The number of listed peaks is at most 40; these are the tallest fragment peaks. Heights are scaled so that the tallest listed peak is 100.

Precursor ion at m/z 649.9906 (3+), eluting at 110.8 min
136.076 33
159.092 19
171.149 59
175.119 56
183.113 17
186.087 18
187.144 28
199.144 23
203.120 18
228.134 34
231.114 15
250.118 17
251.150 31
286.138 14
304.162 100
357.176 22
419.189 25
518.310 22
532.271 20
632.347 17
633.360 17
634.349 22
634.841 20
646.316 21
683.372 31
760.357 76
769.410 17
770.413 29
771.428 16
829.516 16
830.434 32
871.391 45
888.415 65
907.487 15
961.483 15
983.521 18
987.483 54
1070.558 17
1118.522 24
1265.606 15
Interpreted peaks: y1 = 175.119; y2 = 304.162; y3 = 419.189; y4 = 532.271; y5 = 646.316; y6 = 760.357; y7 = 888.415; y8 = 987.483; y9 = 1118.522; y10 = 1265.606; b2 = 199.144; b7 = 683.372; b8 = 830.434; b9 = 961.483; y7-NH3 = 871.391; a2 = 171.149; internal MV-CO = 203.120; internal VQ = 228.134; internal MV = 231.114; internal GDL = 286.138; internal GDLA = 357.176
Proposed peptide: VVGDLAQFMVQNNLDER
Posterior probability: 0.99
Calculated mass: 1946.9520 Da; Mass error: -1.0 ppm; Explained intensity: 66%; Cleavages seen: 11 of 16; Protein: Pyruvate carboxylase (NEMVEDRAFT_v1g159334, A7RIZ0); Residues: 871-887; Species: Nematostella vectensis; Residues whose order the peaks leave open: G3-Q7

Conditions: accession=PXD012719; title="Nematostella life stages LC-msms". Source organism: Nematostella vectensis. Protease for the digest: trypsin. Spectra were recorded on Q Exactive using HCD fragmentation.